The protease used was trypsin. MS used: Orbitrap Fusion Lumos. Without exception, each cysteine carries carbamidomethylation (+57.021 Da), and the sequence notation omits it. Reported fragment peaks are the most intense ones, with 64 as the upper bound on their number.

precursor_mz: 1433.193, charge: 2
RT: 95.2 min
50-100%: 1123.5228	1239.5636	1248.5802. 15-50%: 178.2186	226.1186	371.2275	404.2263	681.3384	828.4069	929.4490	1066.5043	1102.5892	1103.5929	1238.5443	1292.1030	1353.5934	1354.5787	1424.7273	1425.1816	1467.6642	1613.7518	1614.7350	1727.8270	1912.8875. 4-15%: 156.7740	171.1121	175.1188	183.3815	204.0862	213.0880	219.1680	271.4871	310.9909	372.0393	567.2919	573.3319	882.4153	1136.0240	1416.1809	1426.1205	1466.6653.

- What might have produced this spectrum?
  * VALSPQGTAQGELFLDDGHTFNYQTR 99%

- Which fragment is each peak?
  175.12 -> y1 | 404.23 -> y3 | 567.29 -> y4 | 681.34 -> y5 | 828.41 -> y6 | 929.45 -> y7 | 1066.50 -> y8 | 1123.52 -> y9 | 1238.54 -> y10 | 1353.59 -> y11 | 1466.67 -> y12 | 1613.75 -> y13 | 1912.89 -> y16 | 171.11 -> b2 | 371.23 -> b4 | 1239.56 -> y22-NH3 2+ | 226.12 -> internal PQ

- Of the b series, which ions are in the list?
  b2 and b4.

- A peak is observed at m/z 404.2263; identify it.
  For m/z 404.2263, the assignment is y3: the last 3 residues (QTR), charge 1+.